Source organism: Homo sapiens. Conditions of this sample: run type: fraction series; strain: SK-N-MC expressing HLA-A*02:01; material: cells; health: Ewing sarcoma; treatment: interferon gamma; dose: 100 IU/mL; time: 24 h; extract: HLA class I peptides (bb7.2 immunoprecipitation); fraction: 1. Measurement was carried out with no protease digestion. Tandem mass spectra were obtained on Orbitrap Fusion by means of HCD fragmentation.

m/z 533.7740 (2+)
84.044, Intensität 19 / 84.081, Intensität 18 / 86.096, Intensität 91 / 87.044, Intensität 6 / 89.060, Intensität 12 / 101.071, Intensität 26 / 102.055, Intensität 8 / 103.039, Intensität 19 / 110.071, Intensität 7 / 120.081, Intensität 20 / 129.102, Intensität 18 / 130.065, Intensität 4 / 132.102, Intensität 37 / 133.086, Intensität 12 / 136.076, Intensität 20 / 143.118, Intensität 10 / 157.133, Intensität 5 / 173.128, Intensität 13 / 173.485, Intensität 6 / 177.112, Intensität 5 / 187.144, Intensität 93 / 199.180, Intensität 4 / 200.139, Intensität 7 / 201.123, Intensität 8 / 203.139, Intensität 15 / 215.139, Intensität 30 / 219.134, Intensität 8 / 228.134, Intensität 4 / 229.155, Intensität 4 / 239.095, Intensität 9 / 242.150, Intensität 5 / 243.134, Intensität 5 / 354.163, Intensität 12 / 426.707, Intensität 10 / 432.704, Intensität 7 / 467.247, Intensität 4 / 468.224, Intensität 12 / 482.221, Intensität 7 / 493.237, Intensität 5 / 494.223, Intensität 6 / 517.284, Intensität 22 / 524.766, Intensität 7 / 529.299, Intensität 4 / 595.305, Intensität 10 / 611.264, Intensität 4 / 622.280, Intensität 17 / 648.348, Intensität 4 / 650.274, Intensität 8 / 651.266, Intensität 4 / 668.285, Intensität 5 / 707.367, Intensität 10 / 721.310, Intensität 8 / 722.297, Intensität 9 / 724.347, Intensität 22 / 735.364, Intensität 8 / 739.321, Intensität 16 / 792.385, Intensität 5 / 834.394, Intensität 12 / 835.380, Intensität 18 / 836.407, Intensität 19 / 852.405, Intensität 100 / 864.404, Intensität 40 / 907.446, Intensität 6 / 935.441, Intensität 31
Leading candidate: TLQTYQEAL 98%
Mods: none
Elemental formula: C47H75N11O17
Precursor mass error: -0.7 ppm
Matched intensity: 62%
Cleavages seen: 5 of 8
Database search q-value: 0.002
Protein match: Small ribosomal subunit protein mS22 (MRPS22, P82650)
Organism: Homo sapiens
Neutral mass: 1065.533 Da
Order taken from the database: T1-L2, T4-Q6
Peak annotations: imm. E-H2O at 84.044, imm. L/I at 86.096, imm. Q at 101.071, imm. E at 102.055, y_1 at 132.102, imm. Y at 136.076, a_2 at 187.144, y_2 at 203.139, b_2 at 215.139, LQ internal at 242.150, precursor-H2O 2+ at 524.766, a_6 at 707.367, y_6 at 724.347, b_6 at 735.364, y_7-H2O at 834.394, y_7-NH3 at 835.380, a_7 at 836.407, y_7 at 852.405, b_7 at 864.404, a_8 at 907.446, b_8 at 935.441